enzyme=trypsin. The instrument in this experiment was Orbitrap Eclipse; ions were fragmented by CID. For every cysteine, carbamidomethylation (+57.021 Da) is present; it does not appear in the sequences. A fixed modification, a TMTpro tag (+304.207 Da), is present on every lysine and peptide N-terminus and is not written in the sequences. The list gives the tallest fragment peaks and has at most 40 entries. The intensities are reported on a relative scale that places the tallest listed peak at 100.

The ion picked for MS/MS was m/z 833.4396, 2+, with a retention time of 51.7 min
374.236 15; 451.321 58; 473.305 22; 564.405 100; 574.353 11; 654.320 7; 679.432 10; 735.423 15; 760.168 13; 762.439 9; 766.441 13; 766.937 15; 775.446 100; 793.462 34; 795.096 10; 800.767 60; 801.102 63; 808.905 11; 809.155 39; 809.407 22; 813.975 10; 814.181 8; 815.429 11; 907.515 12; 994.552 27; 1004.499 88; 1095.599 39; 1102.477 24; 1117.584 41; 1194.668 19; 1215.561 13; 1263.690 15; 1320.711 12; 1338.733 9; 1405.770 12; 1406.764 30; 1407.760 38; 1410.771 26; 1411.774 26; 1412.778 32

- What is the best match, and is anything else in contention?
  1) S[Phospho]VTSNNDIK, very strong

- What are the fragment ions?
  564.405 y2
1004.499 b7-H3PO4
451.321 y1
1117.584 b8-H3PO4
1095.599 y7
994.552 y6
1102.477 b7
473.305 b2-H3PO4
1194.668 y8
1215.561 b8
907.515 y5
574.353 b3-H3PO4
679.432 y3
654.320 b3-H2O